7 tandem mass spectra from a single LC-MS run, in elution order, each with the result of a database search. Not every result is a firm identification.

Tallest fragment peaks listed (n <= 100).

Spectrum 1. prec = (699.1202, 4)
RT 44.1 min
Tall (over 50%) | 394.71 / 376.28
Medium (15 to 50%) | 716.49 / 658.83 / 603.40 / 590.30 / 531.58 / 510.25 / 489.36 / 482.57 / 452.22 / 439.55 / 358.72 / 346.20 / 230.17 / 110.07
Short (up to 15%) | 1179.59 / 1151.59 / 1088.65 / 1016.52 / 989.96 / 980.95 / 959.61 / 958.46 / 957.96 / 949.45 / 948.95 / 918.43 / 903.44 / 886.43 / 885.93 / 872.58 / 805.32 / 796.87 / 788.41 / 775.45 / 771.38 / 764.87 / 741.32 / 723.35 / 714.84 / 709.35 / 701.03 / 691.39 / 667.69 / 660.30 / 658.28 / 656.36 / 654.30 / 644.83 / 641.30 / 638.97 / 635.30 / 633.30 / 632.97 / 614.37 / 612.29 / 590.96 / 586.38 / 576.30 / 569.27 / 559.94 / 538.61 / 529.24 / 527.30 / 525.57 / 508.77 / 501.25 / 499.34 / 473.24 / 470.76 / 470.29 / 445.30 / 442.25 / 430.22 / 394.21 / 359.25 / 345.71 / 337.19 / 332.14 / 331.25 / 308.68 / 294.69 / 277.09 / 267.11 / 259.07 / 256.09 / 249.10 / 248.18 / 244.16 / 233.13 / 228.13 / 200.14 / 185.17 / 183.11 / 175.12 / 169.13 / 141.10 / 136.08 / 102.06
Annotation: 102.06 -> imm E, 110.07 -> imm H, 136.08 -> imm Y, 200.14 -> int(IN-CO), 228.13 -> int(IN), 230.17 -> tag ion, 244.16 -> b2++, 249.10 -> int(HE-H2O), 259.07 -> int(EM[Oxidation]-H2O), 267.11 -> int(HE), 277.09 -> int(EM[Oxidation]), 308.68 -> b3++, 337.19 -> b4++, 359.25 -> y1-NH3, 376.28 -> y1, 394.71 -> b5++, 439.55 -> b9+++, 452.22 -> b6++, 470.29 -> b2-NH3, 482.57 -> b10+++, 489.36 -> y2, 508.77 -> b7++, 529.24 -> int(DLYH), 531.58 -> b11+++, 569.27 -> b12+++, 586.38 -> y3-NH3, 590.30 -> b8++, 603.40 -> y3, 612.29 -> b13+++, 641.30 -> b14+++, 656.36 -> b4-NH3, 658.83 -> b9++, 714.84 -> b10-NH3++, 716.49 -> y4, 723.35 -> b10++, 771.38 -> b5-NH3, 788.41 -> b5, 796.87 -> b11++, 872.58 -> y6, 903.44 -> b6, 959.61 -> y7, 980.95 -> b15-H2O++, 989.96 -> b15++, 1016.52 -> b7, 1088.65 -> y8, 1151.59 -> a8, 1179.59 -> b8
Sequences that fit:
1. [TMT6plex]-TREGN[Deamidated]DLYHEM[Oxidation]IESGVINLK[TMT6plex], 99%
Precursor error: +3.5 ppm
Source protein: ATP synthase F(1) complex catalytic subunit beta, mitochondrial (Atp5f1b, P56480)
Observed mass: 2792.452 Da

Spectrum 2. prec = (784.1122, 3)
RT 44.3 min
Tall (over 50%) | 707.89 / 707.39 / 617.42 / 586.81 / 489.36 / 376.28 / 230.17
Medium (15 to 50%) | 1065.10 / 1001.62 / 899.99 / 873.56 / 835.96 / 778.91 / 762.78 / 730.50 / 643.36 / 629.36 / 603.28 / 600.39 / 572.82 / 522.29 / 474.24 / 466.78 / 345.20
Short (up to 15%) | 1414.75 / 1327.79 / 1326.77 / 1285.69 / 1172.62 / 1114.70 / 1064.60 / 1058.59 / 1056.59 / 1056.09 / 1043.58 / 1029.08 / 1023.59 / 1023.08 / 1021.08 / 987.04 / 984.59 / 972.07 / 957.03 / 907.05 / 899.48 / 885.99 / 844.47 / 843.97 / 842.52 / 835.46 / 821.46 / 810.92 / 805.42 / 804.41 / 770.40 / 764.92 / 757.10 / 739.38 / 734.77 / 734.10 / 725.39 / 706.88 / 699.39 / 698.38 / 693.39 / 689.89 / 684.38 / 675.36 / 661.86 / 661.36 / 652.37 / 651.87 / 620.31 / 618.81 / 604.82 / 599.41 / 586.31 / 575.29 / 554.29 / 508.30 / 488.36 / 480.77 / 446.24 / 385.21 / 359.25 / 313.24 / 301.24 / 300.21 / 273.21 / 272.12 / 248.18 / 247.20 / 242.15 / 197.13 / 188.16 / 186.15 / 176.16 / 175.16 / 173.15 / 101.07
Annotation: 101.07 -> imm Q, 230.17 -> tag ion, 345.20 -> b1, 359.25 -> y1-NH3, 376.28 -> y1, 385.21 -> int(LQE[Methyl]), 446.24 -> a2, 474.24 -> b2, 480.77 -> b4++, 489.36 -> y2, 554.29 -> b5++, 575.29 -> a3, 599.41 -> y3-H2O, 600.39 -> y3-NH3, 603.28 -> b3, 617.42 -> y3, 618.81 -> b6++, 675.36 -> b7++, 730.50 -> y4, 739.38 -> b8++, 762.78 -> parent-CH4SO+++, 810.92 -> b9++, 873.56 -> y5, 984.59 -> y6-NH3, 1001.62 -> y6, 1043.58 -> b5-CH4SO, 1114.70 -> y7, 1172.62 -> b6-CH4SO
Sequences that fit:
1. [TMT6plex]-DEEK[TMT6plex]M[Oxidation]ELQE[Methyl]IQLK[TMT6plex], 45%
2. [TMT6plex]-DEEK[TMT6plex]M[Oxidation]EIQE[Methyl]IQLK[TMT6plex], 45%
The I/L forms fit the peaks equally well.
Observed mass: 2349.315 Da

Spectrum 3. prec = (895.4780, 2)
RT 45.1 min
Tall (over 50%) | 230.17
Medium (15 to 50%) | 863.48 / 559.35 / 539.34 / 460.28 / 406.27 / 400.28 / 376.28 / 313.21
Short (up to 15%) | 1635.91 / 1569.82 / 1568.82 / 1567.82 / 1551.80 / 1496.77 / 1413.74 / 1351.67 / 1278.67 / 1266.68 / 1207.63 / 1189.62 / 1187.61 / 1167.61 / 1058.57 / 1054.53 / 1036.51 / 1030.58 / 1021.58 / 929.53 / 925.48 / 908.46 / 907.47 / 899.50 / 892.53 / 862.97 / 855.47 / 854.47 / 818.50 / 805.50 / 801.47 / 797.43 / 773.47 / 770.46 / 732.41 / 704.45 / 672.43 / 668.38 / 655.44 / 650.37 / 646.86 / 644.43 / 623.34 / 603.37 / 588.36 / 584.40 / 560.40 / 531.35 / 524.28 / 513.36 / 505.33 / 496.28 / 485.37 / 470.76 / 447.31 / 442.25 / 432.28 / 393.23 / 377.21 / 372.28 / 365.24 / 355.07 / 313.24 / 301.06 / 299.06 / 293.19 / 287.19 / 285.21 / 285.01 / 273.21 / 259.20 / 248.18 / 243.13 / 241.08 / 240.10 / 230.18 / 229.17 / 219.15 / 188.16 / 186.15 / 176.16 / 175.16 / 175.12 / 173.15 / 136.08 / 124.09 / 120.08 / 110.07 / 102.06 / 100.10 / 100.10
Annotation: 102.06 -> imm E, 120.08 -> imm F, 136.08 -> imm Y, 230.17 -> tag ion, 376.28 -> y1, 377.21 -> b1, 460.28 -> b2-CH4SO, 496.28 -> a2, 524.28 -> b2, 539.34 -> y2, 559.35 -> b3-CH4SO, 623.34 -> b3, 650.37 -> y3-H2O, 668.38 -> y3, 672.43 -> b4-CH4SO, 797.43 -> y4, 801.47 -> b5-CH4SO, 863.48 -> parent-CH4SO++, 907.47 -> y5-H2O, 908.46 -> y5-NH3, 925.48 -> y5, 929.53 -> b6-CH4SO, 1036.51 -> y6-H2O, 1054.53 -> y6, 1058.57 -> b7-CH4SO, 1167.61 -> y7, 1187.61 -> b8-CH4SO, 1266.68 -> y8, 1413.74 -> y9
Sequences that fit:
1. [TMT6plex]-M[Oxidation]FVLEQEEYK[TMT6plex], 99%
Precursor error: +2.3 ppm
Observed mass: 1788.941 Da

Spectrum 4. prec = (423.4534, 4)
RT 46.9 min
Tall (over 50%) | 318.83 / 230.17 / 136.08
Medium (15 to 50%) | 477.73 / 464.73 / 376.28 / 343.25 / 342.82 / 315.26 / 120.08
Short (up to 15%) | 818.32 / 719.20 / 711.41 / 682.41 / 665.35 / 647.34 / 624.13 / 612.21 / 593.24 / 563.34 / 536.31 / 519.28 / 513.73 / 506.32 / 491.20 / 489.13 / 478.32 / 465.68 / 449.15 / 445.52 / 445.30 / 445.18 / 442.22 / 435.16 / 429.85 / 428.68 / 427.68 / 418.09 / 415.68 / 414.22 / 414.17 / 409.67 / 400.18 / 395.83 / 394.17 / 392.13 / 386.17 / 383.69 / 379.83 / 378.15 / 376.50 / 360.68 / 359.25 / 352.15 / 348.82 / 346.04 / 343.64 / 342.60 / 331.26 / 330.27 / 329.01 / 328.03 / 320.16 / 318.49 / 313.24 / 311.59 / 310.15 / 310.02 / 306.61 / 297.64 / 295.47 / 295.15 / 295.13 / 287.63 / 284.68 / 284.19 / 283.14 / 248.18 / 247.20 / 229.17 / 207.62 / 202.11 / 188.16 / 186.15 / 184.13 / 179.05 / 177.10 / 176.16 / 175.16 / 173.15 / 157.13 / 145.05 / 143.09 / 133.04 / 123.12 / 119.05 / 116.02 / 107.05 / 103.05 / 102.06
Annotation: 102.06 -> imm E, 120.08 -> imm F, 133.04 -> imm C(cam), 136.08 -> imm Y, 230.17 -> tag ion, 315.26 -> a1, 343.25 -> b1, 359.25 -> y1-NH3, 376.28 -> y1, 409.67 -> y4++, 478.32 -> a2, 491.20 -> y5++, 506.32 -> b2, 519.28 -> y2-NH3, 536.31 -> y2, 563.34 -> b3, 593.24 -> y7++, 647.34 -> y3-H2O, 665.35 -> y3, 818.32 -> y4
Sequences that fit:
1. [TMT6plex]-IYGFYDEC[Carbamidomethyl]K[TMT6plex] + a calcium ion in place of two protons (+37.947 Da) (site open), 90%
Observed mass: 1689.784 Da

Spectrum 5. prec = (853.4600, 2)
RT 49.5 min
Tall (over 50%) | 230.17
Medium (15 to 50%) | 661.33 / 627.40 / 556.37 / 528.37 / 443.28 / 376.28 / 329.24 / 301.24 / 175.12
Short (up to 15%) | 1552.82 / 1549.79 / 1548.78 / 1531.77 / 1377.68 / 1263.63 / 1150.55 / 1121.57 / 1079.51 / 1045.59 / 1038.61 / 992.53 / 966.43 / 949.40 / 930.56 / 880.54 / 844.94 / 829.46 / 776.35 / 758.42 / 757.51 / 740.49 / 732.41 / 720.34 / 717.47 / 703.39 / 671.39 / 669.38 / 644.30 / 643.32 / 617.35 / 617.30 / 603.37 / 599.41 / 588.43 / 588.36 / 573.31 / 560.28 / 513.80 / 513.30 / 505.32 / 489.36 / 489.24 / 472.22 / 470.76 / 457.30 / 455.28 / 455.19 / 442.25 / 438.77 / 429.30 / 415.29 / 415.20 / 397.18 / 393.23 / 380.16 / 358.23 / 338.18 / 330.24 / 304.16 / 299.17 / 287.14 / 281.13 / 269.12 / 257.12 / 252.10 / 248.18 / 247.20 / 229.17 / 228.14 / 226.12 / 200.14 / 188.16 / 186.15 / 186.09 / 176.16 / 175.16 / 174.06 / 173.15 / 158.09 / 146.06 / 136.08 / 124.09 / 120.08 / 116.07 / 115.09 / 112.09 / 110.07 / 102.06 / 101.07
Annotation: 101.07 -> imm Q, 102.06 -> imm E, 112.09 -> imm R-NH3, 158.09 -> y1-NH3, 175.12 -> y1, 186.09 -> int(GQ), 200.14 -> int(NL-CO), 228.14 -> int(NL), 230.17 -> tag ion, 257.12 -> int(AGQ), 287.14 -> y2-NH3, 299.17 -> int(NLA), 301.24 -> a1, 304.16 -> y2, 329.24 -> b1, 415.20 -> y3-NH3, 415.29 -> a2, 443.28 -> b2, 472.22 -> y4-NH3, 489.24 -> y4, 528.37 -> a3, 556.37 -> b3, 560.28 -> y5, 599.41 -> a4, 627.40 -> b4, 643.32 -> y6-H2O, 644.30 -> y6-NH3, 661.33 -> y6, 740.49 -> b5, 776.35 -> y7, 844.94 -> parent-NH3++, 930.56 -> b6, 949.40 -> y8-NH3, 966.43 -> y8, 1045.59 -> b7, 1079.51 -> y9, 1150.55 -> y10, 1263.63 -> y11, 1377.68 -> y12
Sequences that fit:
1. [TMT6plex]-VNLAIW[Trp->Kynurenin]DTAGQER, 90%
Precursor error: +3.3 ppm
Source protein: Ras-related protein Rab-21 (Rab21, P35282)
Observed mass: 1704.905 Da

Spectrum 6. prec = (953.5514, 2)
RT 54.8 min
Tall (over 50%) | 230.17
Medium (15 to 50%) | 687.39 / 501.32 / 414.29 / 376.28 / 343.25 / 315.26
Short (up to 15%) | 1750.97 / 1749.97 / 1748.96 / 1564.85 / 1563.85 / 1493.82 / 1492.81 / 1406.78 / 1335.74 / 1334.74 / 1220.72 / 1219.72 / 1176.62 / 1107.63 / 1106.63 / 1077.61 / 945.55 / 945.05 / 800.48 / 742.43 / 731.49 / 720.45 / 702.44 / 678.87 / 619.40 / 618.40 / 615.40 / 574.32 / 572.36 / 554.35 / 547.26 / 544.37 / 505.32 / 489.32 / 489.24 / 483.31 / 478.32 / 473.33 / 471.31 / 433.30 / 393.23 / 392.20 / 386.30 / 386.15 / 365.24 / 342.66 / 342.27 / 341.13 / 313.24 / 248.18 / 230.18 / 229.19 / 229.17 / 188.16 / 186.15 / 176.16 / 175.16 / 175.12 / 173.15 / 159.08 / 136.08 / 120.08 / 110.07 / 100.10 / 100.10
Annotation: 136.08 -> imm Y, 159.08 -> int(AS), 230.17 -> tag ion, 315.26 -> a1, 343.25 -> b1, 376.28 -> y1, 386.30 -> a2, 414.29 -> b2, 473.33 -> a3, 483.31 -> b3-H2O, 489.24 -> int(IE[Dehydrated]TY), 501.32 -> b3, 505.32 -> y2, 544.37 -> a4, 554.35 -> b4-H2O, 572.36 -> b4, 618.40 -> y3, 687.39 -> b5, 731.49 -> y4, 800.48 -> b6, 1106.63 -> y7, 1107.63 -> y7 13C, 1219.72 -> y8, 1220.72 -> y8 13C, 1334.74 -> y9, 1335.74 -> y9 13C, 1492.81 -> y11, 1563.85 -> y12, 1564.85 -> y12 13C
Sequences that fit:
1. [TMT6plex]-LASADIE[Dehydrated]TYLLEK[TMT6plex], 50%
2. [TMT6plex]-LASADIET[Dehydrated]YLLEK[TMT6plex], 40%
The site of the modification is ambiguous.
Observed mass: 1905.088 Da

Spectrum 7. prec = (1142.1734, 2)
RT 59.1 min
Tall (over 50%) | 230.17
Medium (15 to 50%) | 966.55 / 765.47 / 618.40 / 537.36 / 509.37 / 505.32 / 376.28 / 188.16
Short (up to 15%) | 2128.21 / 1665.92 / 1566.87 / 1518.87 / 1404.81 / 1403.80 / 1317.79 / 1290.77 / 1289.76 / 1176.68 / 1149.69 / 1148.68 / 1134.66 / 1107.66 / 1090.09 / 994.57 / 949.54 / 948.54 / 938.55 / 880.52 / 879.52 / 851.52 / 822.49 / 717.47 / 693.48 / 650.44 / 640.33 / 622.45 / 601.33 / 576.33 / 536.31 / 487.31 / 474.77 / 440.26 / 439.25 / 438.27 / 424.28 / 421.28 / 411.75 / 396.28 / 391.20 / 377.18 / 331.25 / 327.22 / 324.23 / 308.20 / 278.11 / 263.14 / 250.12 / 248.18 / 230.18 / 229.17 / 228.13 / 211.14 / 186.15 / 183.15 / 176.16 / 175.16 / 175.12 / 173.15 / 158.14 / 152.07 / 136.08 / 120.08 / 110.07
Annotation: 136.08 -> imm Y, 183.15 -> int(PL-CO), 211.14 -> int(PL), 228.13 -> int(IN), 230.17 -> tag ion, 250.12 -> int(NY-CO), 263.14 -> int(YV), 278.11 -> int(NY), 324.23 -> int(PLI), 327.22 -> b1, 376.28 -> y1, 377.18 -> int(NYV), 391.20 -> int(INY), 396.28 -> a2, 424.28 -> b2, 438.27 -> int(PIIN), 439.25 -> int(PLID), 487.31 -> y2-H2O, 505.32 -> y2, 509.37 -> a3, 537.36 -> b3, 601.33 -> int(PIINY), 618.40 -> y3, 622.45 -> a4, 650.44 -> b4, 717.47 -> y4, 765.47 -> b5, 822.49 -> b6, 851.52 -> a7, 879.52 -> b7, 880.52 -> y5, 938.55 -> a8, 948.54 -> b8-H2O, 949.54 -> b8-H2O 13C, 966.55 -> b8, 994.57 -> y6, 1107.66 -> y7, 1148.68 -> a10, 1149.69 -> a10 13C, 1176.68 -> b10, 1289.76 -> b11, 1317.79 -> y9, 1403.80 -> b12, 1404.81 -> y10, 1518.87 -> y12, 1566.87 -> b13, 1665.92 -> b14
Sequences that fit:
1. [TMT6plex]-PPLIDGGSPIINYVIEK[TMT6plex], 99%
Precursor error: +1.3 ppm
Source protein: Titin (Ttn, A2ASS6)
Observed mass: 2282.332 Da

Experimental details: The sample was taken from Mus musculus. The proteins had been digested by trypsin. How were the spectra acquired? On Q Exactive, using HCD.